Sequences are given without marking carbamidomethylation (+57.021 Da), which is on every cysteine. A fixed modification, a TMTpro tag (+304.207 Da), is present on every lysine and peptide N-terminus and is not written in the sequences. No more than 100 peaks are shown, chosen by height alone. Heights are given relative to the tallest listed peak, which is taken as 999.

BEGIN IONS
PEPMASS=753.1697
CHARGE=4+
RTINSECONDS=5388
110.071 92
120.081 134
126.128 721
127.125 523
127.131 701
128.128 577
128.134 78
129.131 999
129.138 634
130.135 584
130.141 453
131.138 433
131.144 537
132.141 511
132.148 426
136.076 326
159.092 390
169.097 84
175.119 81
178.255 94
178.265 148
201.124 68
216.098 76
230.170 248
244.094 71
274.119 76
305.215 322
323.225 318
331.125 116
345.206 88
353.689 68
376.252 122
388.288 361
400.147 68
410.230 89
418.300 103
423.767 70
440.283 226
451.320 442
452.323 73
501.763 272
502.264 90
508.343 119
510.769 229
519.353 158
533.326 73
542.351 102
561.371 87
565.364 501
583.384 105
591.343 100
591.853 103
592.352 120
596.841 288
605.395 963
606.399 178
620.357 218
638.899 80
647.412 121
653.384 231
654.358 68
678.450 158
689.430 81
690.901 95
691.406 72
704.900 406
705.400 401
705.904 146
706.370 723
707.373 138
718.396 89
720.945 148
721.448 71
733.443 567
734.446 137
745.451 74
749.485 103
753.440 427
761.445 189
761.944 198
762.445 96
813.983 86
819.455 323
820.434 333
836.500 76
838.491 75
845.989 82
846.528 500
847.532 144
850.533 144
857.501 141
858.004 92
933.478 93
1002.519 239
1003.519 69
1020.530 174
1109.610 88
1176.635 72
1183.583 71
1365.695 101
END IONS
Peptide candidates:
- ASQDINSYLSWFQQKPGK	0.99
Molecular formula: C119[13C]21H216N28[15N]6O38
Calculated mass: 3008.6541 Da
Cleavages seen: 15 of 17
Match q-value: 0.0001
Fragment ions:
m/z 120.081: F immonium
m/z 126.128: tag reporter
m/z 127.125: tag reporter
m/z 127.131: tag reporter
m/z 128.128: tag reporter
m/z 128.134: tag reporter
m/z 129.131: tag reporter
m/z 129.138: tag reporter
m/z 130.135: tag reporter
m/z 130.141: tag reporter
m/z 131.138: tag reporter
m/z 131.144: tag reporter
m/z 132.141: tag reporter
m/z 132.148: tag reporter
m/z 136.076: Y immonium
m/z 159.092: W immonium
m/z 305.215: intact tag
m/z 331.125: int(SQD)
m/z 376.252: b1
m/z 451.320: y1
m/z 452.323: y1 M+1
m/z 508.343: y2
m/z 519.353: y4^2
m/z 583.384: y5^2
m/z 591.343: b3
m/z 605.395: y3
m/z 606.399: y3 M+1
m/z 638.899: y6-NH3^2
m/z 647.412: y6^2
m/z 689.430: int(QQK)
m/z 706.370: b4
m/z 707.373: b4 M+1
m/z 720.945: y7^2
m/z 721.448: y7^2 M+1
m/z 813.983: y8^2
m/z 819.455: b5
m/z 836.500: int(FQQK)
m/z 857.501: y9^2
m/z 858.004: y9^2 M+1
m/z 1002.519: b7-H2O
m/z 1003.519: b7-H2O M+1
m/z 1020.530: b7
m/z 1183.583: b8
m/z 1365.695: b10-H2O

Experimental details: This sample is of Mus musculus origin. The sample: material: heart. Proteolysis: trypsin. MS/MS on Orbitrap Fusion Lumos, fragmentation by HCD.